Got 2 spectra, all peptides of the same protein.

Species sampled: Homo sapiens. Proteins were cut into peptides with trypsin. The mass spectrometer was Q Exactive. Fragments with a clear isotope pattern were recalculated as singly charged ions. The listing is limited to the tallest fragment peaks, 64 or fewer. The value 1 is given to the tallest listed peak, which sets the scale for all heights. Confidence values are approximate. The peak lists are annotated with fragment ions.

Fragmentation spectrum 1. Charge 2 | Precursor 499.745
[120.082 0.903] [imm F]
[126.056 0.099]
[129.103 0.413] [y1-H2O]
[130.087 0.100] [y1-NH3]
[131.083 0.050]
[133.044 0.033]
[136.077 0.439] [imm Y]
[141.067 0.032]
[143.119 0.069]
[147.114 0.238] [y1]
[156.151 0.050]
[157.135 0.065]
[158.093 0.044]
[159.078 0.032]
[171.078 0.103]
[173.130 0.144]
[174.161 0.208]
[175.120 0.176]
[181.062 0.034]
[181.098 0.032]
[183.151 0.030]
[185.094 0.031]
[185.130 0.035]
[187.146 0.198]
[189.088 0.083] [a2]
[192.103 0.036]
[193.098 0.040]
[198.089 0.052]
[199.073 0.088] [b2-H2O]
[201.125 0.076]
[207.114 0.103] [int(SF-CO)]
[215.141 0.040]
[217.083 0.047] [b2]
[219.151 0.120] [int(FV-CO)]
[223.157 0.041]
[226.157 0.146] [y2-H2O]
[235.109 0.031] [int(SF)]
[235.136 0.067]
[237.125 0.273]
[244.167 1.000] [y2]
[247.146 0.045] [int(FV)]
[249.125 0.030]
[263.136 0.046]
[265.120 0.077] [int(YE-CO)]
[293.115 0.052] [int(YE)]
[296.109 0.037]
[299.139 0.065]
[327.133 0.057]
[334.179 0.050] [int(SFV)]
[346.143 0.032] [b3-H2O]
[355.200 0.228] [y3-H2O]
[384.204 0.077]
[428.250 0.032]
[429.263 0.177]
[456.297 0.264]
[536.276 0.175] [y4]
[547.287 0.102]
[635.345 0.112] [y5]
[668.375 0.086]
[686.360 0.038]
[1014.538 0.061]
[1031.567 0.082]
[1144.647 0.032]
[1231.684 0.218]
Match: ESFVYEPK
Reliability: confident, 99%

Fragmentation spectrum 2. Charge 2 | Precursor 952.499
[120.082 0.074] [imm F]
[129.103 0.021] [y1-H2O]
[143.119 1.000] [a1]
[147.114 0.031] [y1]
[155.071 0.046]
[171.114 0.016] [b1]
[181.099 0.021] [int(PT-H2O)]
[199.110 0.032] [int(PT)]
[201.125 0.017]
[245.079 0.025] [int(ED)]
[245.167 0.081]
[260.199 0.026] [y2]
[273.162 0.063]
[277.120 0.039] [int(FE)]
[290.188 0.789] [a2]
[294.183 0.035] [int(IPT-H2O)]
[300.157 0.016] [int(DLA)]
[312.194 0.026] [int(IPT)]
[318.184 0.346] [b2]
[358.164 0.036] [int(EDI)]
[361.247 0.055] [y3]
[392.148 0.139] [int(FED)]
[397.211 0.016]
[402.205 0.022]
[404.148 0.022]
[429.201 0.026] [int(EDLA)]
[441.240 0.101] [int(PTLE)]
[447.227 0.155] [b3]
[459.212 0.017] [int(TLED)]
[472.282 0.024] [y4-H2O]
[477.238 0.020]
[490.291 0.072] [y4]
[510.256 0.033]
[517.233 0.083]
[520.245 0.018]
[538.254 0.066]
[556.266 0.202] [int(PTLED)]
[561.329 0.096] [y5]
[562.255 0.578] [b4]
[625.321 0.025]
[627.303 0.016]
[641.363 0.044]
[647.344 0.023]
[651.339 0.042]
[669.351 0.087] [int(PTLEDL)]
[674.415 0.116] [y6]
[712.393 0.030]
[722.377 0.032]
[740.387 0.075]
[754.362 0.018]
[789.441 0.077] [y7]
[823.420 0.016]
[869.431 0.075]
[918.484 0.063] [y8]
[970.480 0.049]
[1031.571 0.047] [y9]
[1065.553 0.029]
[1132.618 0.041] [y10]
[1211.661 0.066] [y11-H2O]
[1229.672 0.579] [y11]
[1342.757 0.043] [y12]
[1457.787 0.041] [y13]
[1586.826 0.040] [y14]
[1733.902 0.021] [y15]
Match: [Carbamidomethyl]-IFEDIPTLEDLAETLK
Reliability: fairly confident, 90%

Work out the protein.
Gamma-interferon-inducible protein 16 (IFI16, Q16666).

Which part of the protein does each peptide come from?
IFEDIPTLEDLAETLK (68-83), ESFVYEPK (587-594).

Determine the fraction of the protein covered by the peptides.
The peptides include 24 of the 785 residues of the protein (3%).